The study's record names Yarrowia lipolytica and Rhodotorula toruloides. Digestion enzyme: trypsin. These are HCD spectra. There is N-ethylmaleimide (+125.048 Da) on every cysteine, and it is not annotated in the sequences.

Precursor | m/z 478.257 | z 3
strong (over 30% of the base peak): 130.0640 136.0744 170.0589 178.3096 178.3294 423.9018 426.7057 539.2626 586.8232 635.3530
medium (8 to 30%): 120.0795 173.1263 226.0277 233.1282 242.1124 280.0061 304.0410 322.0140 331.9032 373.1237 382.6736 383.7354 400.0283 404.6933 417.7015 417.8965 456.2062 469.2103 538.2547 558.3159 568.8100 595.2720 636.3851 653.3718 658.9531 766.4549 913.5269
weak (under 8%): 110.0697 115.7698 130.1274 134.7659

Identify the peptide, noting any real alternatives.
1. YPGTTFIDHLLR | 0.95

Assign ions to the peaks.
y11^3 (423.9018); y11^2 (635.3530); y10^2 (586.8232); immonium Y (136.0744); immonium F (120.0795); y5 (653.3718); y6 (766.4549); y7 (913.5269); y9^2 (558.3159); y6^2 (383.7354); a2 (233.1282); immonium H (110.0697)